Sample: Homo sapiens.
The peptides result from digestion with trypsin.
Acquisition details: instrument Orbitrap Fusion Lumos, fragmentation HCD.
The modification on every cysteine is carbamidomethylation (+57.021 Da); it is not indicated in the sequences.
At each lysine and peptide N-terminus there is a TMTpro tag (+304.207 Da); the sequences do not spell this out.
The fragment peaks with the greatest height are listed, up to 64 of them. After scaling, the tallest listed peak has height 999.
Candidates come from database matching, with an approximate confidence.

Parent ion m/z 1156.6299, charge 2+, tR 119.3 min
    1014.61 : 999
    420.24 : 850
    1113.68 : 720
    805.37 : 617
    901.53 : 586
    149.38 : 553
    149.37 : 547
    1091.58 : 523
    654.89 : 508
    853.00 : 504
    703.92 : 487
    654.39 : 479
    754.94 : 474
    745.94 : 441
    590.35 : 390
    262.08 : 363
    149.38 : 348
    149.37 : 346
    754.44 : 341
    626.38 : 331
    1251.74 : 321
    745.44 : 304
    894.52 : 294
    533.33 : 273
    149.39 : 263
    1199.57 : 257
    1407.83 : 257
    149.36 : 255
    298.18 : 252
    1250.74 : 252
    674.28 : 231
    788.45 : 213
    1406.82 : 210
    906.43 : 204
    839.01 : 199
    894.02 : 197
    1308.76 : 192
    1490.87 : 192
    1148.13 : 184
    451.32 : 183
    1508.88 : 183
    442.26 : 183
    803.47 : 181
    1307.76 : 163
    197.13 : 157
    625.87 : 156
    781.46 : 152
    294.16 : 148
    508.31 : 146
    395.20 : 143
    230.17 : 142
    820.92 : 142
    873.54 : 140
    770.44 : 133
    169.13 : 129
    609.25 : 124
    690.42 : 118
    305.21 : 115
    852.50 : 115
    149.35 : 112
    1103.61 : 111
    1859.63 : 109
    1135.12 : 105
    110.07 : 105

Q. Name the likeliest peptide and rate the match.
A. DLGPTLLVHGVTPVTCTDL
Match confidence: firm, 99%
Alternative assignments: nothing close

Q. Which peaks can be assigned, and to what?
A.
110.07 → imm H
169.13 → internal PV-CO
197.13 → internal PV
262.08 → internal TC
294.16 → internal VHG
298.18 → internal VTP
305.21 → cleaved tag
395.20 → internal HGVT
420.24 → b1
533.33 → b2
590.35 → b3
609.25 → y5
625.87 → b9^2
654.39 → b10^2
654.89 → b10^2 13C
674.28 → internal PVTCTD
703.92 → b11^2
745.44 → b12-H2O^2
745.94 → b12-H2O^2 13C
754.44 → b12^2
754.94 → b12^2 13C
770.44 → b5-H2O
788.45 → b5
805.37 → y7
852.50 → b14^2
873.54 → a6
894.02 → b15-H2O^2
894.52 → b15-H2O^2 13C
901.53 → b6
906.43 → y8
1014.61 → b7
1113.68 → b8
1199.57 → y11
1250.74 → b9
1251.74 → b9 13C
1307.76 → b10
1308.76 → b10 13C
1406.82 → b11
1407.83 → b11 13C

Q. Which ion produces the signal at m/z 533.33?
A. You are looking at b2 at m/z 533.33, which corresponds to the first 2 residues (DL), charge 1+.

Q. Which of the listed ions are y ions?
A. y5, y7, y8 and y11.